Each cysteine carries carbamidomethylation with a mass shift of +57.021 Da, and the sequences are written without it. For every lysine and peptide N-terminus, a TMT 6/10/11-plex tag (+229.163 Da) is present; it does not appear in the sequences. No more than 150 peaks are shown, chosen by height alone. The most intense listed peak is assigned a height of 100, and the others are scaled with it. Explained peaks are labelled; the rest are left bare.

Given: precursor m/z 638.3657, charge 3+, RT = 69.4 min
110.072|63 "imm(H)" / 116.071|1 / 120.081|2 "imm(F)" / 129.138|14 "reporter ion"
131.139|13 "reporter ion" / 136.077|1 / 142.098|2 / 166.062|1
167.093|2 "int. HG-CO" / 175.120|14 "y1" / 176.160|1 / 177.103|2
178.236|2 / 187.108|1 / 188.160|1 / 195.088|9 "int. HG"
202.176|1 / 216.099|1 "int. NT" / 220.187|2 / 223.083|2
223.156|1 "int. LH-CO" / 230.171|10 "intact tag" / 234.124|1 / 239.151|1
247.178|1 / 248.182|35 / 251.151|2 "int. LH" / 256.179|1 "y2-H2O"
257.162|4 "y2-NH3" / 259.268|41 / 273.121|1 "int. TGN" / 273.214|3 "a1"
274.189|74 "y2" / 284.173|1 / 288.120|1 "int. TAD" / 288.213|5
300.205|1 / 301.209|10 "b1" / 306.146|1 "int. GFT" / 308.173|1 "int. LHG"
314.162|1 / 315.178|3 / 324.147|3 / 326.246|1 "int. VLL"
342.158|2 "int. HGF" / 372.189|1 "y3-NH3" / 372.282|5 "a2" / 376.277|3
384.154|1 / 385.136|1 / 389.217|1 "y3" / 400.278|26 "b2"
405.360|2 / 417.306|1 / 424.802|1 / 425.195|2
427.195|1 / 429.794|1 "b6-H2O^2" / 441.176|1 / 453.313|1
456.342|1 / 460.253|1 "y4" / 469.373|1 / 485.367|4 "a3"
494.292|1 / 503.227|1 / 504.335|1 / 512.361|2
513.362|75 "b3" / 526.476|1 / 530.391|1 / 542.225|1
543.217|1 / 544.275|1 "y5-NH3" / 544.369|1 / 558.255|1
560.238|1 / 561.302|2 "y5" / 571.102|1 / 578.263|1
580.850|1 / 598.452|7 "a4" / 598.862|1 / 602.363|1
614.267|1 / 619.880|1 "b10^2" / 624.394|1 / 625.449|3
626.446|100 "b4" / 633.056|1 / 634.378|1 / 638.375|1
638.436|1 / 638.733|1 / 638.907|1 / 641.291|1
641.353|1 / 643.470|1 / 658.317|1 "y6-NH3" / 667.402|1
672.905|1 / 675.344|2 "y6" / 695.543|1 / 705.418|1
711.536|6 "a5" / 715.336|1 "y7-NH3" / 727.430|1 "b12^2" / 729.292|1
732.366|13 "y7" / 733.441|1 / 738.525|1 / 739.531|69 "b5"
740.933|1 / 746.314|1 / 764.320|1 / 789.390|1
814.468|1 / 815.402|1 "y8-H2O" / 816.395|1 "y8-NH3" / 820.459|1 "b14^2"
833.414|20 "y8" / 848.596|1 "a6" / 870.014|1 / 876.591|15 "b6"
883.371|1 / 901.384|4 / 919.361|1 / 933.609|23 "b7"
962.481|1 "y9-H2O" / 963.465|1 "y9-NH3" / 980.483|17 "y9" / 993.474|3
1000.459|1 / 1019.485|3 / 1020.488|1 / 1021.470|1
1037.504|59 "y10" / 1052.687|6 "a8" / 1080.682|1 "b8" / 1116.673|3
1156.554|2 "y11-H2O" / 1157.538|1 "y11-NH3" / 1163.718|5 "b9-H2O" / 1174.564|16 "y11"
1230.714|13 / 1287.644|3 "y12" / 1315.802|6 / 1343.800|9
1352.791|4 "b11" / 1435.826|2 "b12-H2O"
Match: AVLLLHGFTGNTADVR
P(correct): 0.99
Modified residues: only the fixed ones
Chemical formula: C83[13C]4H142N23[15N]O24
Calculated mass: 1912.0733 Da
Precursor error: +1.0 ppm
Explained intensity: 78%
Cleavages seen: 15 of 15
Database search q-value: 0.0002
Protein match: Carboxylesterase (est, O32232)
Protein positions: 17-32

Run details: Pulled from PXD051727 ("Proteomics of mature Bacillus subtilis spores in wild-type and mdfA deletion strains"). This sample is of Bacillus subtilis PY79 origin. The sample: strain: PY79; material: mature spores; extract: high pH reversed-phase peptide fraction; fraction: 8. Peptides were produced with trypsin as the protease. Instrument of acquisition: Orbitrap Fusion.